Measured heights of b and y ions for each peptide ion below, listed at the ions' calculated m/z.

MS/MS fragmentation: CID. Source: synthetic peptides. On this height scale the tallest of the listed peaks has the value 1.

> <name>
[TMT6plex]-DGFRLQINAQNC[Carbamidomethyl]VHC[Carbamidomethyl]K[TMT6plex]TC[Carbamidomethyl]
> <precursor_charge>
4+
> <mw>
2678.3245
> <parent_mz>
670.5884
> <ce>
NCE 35
m/z & rel_int & Annotation \\
280.096 & 0.02 & y2 \\
345.197 & 0.13 & b1 \\
353.198 & 0.04 & b4^2 \\
399.196 & 0.01 & y4^2 \\
402.219 & 0.02 & b2 \\
409.740 & 0.03 & b5^2 \\
467.725 & 0.38 & y5^2 \\
473.769 & 0.18 & b6^2 \\
502.899 & 0.01 & y10^3 \\
517.260 & 0.07 & y6^2 \\
530.311 & 0.17 & b7^2 \\
540.913 & 0.02 & y11^3 \\
578.608 & 0.10 & y12^3 \\
587.333 & 0.32 & b8^2 \\
597.275 & 0.10 & y7^2 \\
622.851 & 0.39 & b9^2 \\
628.323 & 0.25 & b14^3 \\
637.354 & 0.38 & y3 \\
654.296 & 0.13 & y8^2 \\
658.989 & 0.09 & y14^3 \\
681.667 & 0.19 & b15^3 \\
686.880 & 0.33 & b10^2 \\
705.388 & 0.05 & b4 \\
711.022 & 0.04 & y15^3 \\
718.326 & 0.03 & y9^2 \\
743.902 & 0.73 & b11^2 \\
753.844 & 0.08 & y10^2 \\
760.045 & 0.03 & y16^3 \\
779.052 & 0.78 & y17^3 \\
797.385 & 0.93 & y4 \\
800.753 & 0.10 & b16^3 \\
810.866 & 0.32 & y11^2 \\
818.472 & 0.10 & b5 \\
823.917 & 1.00 & b12^2 \\
834.435 & 0.06 & b17^3 \\
867.408 & 0.08 & y12^2 \\
873.451 & 0.86 & b13^2 \\
931.437 & 0.03 & y13^2 \\
934.444 & 0.62 & y5 \\
941.981 & 0.07 & b14^2 \\
946.531 & 0.02 & b6 \\
987.979 & 0.03 & y14^2 \\
1021.996 & 0.03 & b15^2 \\
1033.512 & 0.05 & y6 \\
1059.615 & 0.02 & b7 \\
1173.658 & 0.01 & b8 \\
1193.543 & 0.01 & y7 \\
1244.695 & 0.01 & b9 \\

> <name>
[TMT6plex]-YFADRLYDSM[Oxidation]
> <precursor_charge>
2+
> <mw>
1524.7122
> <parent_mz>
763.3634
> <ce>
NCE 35
m/z & rel_int & Annotation \\
393.234 & 0.03 & b1 \\
441.737 & 0.03 & b5^2 \\
498.279 & 0.01 & b6^2 \\
540.302 & 0.02 & b2 \\
579.811 & 0.05 & b7^2 \\
611.339 & 0.02 & b3 \\
637.324 & 1.00 & b8^2 \\
680.840 & 0.11 & b9^2 \\
726.366 & 0.19 & b4 \\
800.361 & 0.11 & y6 \\
882.467 & 0.01 & b5 \\
915.388 & 0.01 & y7 \\
986.425 & 0.02 & y8 \\
1133.493 & 0.04 & y9 \\
1158.615 & 0.01 & b7 \\
1273.641 & 0.01 & b8 \\

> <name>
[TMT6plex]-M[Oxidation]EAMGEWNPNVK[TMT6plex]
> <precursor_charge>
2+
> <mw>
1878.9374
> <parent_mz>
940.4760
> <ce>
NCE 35
m/z & rel_int & Annotation \\
376.276 & 0.55 & y1 \\
377.206 & 0.41 & b1 \\
475.344 & 0.22 & y2 \\
506.248 & 0.78 & b2 \\
558.306 & 0.03 & y7^2 \\
577.285 & 0.05 & b3 \\
589.387 & 0.11 & y3 \\
652.337 & 0.03 & y9^2 \\
686.440 & 0.97 & y4 \\
687.856 & 0.47 & y10^2 \\
708.326 & 0.06 & b4 \\
765.347 & 0.05 & b5 \\
800.483 & 0.55 & y5 \\
894.390 & 0.61 & b6 \\
986.562 & 0.27 & y6 \\
1080.469 & 0.20 & b7 \\
1115.605 & 0.08 & y7 \\
1172.626 & 0.27 & y8 \\
1194.512 & 0.47 & b8 \\
1291.565 & 0.03 & b9 \\
1303.667 & 0.08 & y9 \\
1374.704 & 1.00 & y10 \\
1405.608 & 0.06 & b10 \\
1503.746 & 0.17 & y11 \\
1504.676 & 0.36 & b11 \\

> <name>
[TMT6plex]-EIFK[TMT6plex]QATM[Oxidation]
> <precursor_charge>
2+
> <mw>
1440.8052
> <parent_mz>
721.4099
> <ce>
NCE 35
m/z & rel_int & Annotation \\
359.213 & 0.38 & b1 \\
472.297 & 0.25 & b2 \\
488.815 & 0.25 & b4^2 \\
552.845 & 0.38 & b5^2 \\
588.363 & 0.62 & b6^2 \\
619.365 & 0.12 & b3 \\
638.887 & 1.00 & b7^2 \\
823.455 & 0.12 & y5 \\
970.523 & 0.12 & y6 \\
1083.607 & 0.12 & y7 \\

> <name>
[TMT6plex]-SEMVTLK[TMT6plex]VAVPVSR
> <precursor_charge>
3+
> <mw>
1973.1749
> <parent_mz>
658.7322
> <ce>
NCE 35
m/z & rel_int & Annotation \\
229.640 & 0.01 & y4^2 \\
262.151 & 0.01 & y2 \\
317.202 & 0.04 & b1 \\
446.245 & 0.14 & b2 \\
458.272 & 0.28 & y4 \\
542.856 & 0.11 & y8^2 \\
557.341 & 0.11 & y5 \\
577.285 & 0.12 & b3 \\
599.398 & 0.12 & y9^2 \\
624.375 & 0.33 & b7^2 \\
628.378 & 0.21 & y6 \\
673.910 & 0.34 & b8^2 \\
676.354 & 0.11 & b4 \\
699.456 & 0.09 & y11^2 \\
709.428 & 0.50 & b9^2 \\
727.446 & 0.18 & y7 \\
758.962 & 1.00 & b10^2 \\
764.976 & 0.21 & y12^2 \\
777.401 & 0.08 & b5 \\
807.489 & 0.01 & b11^2 \\
829.497 & 0.11 & y13^2 \\
857.023 & 0.07 & b12^2 \\
890.485 & 0.06 & b6 \\
900.539 & 0.24 & b13^2 \\
1084.704 & 0.03 & y8 \\
1197.788 & 0.01 & y9 \\
1298.836 & 0.02 & y10 \\

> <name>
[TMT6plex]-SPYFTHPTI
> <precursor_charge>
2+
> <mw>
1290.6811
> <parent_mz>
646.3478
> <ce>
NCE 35
m/z & rel_int & Annotation \\
233.150 & 0.03 & y2 \\
317.202 & 0.02 & b1 \\
330.202 & 0.15 & y3 \\
467.261 & 0.04 & y4 \\
481.750 & 0.13 & b6^2 \\
530.277 & 0.20 & b7^2 \\
568.309 & 0.03 & y5 \\
577.318 & 0.02 & b3 \\
580.801 & 1.00 & b8^2 \\
724.387 & 0.04 & b4 \\
825.434 & 0.12 & b5 \\
962.493 & 0.38 & b6 \\
975.493 & 0.01 & y8 \\
1059.546 & 0.03 & b7 \\

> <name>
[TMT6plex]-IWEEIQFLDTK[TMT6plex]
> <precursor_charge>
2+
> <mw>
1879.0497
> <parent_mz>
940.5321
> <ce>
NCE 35
m/z & rel_int & Annotation \\
343.254 & 0.18 & b1 \\
376.276 & 0.10 & y1 \\
477.323 & 1.00 & y2 \\
529.334 & 0.14 & b2 \\
592.350 & 0.22 & y3 \\
658.376 & 0.30 & b3 \\
705.434 & 0.22 & y4 \\
787.419 & 0.63 & b4 \\
852.503 & 0.39 & y5 \\
900.503 & 0.43 & b5 \\
980.561 & 0.23 & y6 \\
1028.561 & 0.44 & b6 \\
1093.646 & 0.31 & y7 \\
1175.630 & 0.30 & b7 \\
1222.688 & 0.25 & y8 \\
1288.714 & 0.19 & b8 \\
1351.731 & 0.18 & y9 \\
1403.741 & 0.73 & b9 \\
1504.788 & 0.04 & b10 \\
1537.810 & 0.40 & y10 \\

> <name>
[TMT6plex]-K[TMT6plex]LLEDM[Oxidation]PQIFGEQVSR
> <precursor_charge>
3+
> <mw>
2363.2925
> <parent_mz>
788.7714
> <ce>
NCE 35
m/z & rel_int & Annotation \\
407.302 & 0.09 & b3^2 \\
471.823 & 0.14 & b4^2 \\
489.278 & 0.05 & y4 \\
529.337 & 1.00 & b5^2 \\
580.807 & 0.09 & y10^2 \\
602.854 & 0.23 & b6^2 \\
675.342 & 0.18 & y6 \\
715.410 & 0.18 & b8^2 \\
771.952 & 0.18 & b9^2 \\
813.596 & 0.09 & b3 \\
822.410 & 0.36 & y7 \\
845.486 & 0.09 & b10^2 \\
935.495 & 0.18 & y8 \\
938.518 & 0.05 & b12^2 \\
1057.666 & 0.09 & b5 \\
1063.553 & 0.09 & y9 \\
1160.606 & 0.27 & y10 \\
1204.701 & 0.09 & b6 \\
1307.641 & 0.18 & y11 \\

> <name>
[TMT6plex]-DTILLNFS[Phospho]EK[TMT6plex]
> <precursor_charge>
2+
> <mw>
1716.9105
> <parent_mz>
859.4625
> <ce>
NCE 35
m/z & rel_int & Annotation \\
345.197 & 0.06 & b1 \\
376.276 & 0.22 & y1 \\
446.245 & 0.05 & b2 \\
505.318 & 0.12 & y2 \\
559.329 & 0.11 & b3 \\
672.317 & 1.00 & y3 \\
687.368 & 0.04 & y9^2 \\
785.497 & 0.21 & b5 \\
819.385 & 0.42 & y4 \\
899.540 & 0.08 & b6 \\
933.428 & 0.06 & y5 \\
1046.512 & 0.10 & y6 \\
1159.596 & 0.04 & y7 \\
1272.680 & 0.01 & y8 \\
1342.649 & 0.06 & b9 \\
1373.728 & 0.05 & y9 \\

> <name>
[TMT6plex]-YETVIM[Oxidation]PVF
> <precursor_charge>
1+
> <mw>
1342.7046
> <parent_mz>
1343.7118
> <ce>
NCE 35
m/z & rel_int & Annotation \\
393.234 & 0.01 & b1 \\
509.243 & 0.02 & y4 \\
522.276 & 0.07 & b2 \\
623.324 & 0.14 & b3 \\
721.395 & 0.02 & y6 \\
722.392 & 0.62 & b4 \\
822.443 & 0.01 & y7 \\
835.476 & 0.77 & b5 \\
951.486 & 0.04 & y8 \\
982.512 & 1.00 & b6 \\
1079.564 & 0.05 & b7 \\
1178.633 & 0.64 & b8 \\